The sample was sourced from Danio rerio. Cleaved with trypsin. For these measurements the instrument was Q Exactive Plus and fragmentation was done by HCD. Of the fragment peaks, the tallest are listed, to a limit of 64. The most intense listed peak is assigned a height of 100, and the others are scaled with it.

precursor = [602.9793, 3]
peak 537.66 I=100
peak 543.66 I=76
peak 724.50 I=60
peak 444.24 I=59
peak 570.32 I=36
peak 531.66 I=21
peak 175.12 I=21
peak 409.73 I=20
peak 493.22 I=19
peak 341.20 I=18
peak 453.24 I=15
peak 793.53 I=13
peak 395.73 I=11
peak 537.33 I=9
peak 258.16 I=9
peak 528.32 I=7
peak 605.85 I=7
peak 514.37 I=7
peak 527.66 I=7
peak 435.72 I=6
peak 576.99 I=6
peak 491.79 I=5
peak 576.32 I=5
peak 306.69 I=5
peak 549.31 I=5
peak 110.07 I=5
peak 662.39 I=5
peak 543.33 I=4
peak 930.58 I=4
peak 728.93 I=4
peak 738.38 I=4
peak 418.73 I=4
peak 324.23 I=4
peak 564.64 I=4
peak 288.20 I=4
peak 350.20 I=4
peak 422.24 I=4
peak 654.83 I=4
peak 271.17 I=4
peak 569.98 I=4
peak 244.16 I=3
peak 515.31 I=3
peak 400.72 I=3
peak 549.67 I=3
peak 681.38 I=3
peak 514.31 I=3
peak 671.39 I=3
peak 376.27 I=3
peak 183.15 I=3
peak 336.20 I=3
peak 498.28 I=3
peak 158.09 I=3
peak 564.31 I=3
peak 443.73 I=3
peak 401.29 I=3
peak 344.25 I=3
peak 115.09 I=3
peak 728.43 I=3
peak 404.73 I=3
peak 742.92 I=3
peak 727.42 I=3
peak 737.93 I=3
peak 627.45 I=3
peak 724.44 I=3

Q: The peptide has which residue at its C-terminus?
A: Arginine, R.

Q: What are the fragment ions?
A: y1 = 175.12 | y2 = 288.20 | y3 = 401.29 | y4 = 514.37 | y5 = 627.45 | y6 = 724.50 | b2 = 515.31 | b2++ = 258.16 | b3++ = 306.69 | y1-NH3 = 158.09 | y2-NH3 = 271.17 | y7-H3PO4 = 793.53 | y8-H3PO4 = 930.58 | b2-NH3 = 498.28 | b4-H3PO4 = 681.38 | b4-H3PO4++ = 341.20 | b5-H3PO4++ = 409.73 | b6-H3PO4++ = 493.22 | b9-H3PO4++ = 654.83 | prec-H3PO4+++ = 570.32 | internal PIL = 324.23 | Imm-H = 110.07

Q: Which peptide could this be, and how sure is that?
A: {"[+229.1629]-REPS[+79.9663]HS[+79.9663]PILILR": "firm"}

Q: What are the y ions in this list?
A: y1, y2, y3, y4, y5 and y6.

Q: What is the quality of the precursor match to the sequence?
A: Taking 602.9792 as the calculated m/z, the error equals +0.2 ppm.

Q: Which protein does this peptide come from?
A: Si:dkey-67c22.2 (sona, A0A8N7UZ56), residues 863 to 874.